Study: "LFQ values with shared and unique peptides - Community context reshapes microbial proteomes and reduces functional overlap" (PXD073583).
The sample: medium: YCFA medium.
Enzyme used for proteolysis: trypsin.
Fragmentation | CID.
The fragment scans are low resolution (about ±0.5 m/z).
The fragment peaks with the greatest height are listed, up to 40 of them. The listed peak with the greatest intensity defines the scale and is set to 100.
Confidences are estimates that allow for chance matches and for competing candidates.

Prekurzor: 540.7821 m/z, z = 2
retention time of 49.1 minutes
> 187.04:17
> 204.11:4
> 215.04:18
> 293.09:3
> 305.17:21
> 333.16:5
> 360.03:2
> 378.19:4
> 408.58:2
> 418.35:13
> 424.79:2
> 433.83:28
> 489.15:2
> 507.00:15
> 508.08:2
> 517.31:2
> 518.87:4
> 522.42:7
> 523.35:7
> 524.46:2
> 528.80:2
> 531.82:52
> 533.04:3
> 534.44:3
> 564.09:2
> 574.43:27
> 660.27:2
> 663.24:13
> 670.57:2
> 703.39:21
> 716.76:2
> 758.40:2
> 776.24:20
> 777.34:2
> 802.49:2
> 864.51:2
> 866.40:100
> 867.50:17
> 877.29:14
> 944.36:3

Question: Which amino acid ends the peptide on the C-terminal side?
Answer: Lysine (K)

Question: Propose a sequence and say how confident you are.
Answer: DVYEGVLTGK (prob. 99%)

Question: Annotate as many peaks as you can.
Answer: 187.04: a2 or y2-NH3, 204.11: y2, 215.04: b2, 305.17: y3, 360.03: b3-H2O, 378.19: b3, 418.35: y4, 424.79: y8-H2O(2+), 433.83: y8(2+), 489.15: b4-H2O, 507.00: b4, 508.08: b4 M+1, 517.31: y5, 531.82: precursor-H2O(2+), 564.09: b5, 574.43: y6, 663.24: b6, 703.39: y7, 758.40: b7-H2O, 776.24: b7, 777.34: b7 M+1, 866.40: y8, 867.50: y8 M+1, 877.29: b8

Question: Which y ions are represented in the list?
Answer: y2, y3, y4, y5, y6, y7 and y8.

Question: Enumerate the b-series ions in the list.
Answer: b2, b3, b4, b5, b6, b7 and b8.

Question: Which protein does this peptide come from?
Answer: Glutamate dehydrogenase (SAMN02745229_00606, A0A1M5TS11, Butyrivibrio fibrisolvens), residues 186 to 195.

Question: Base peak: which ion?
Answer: That peak, m/z 866.40, is y8: the last 8 residues (YEGVLTGK), charge 1+.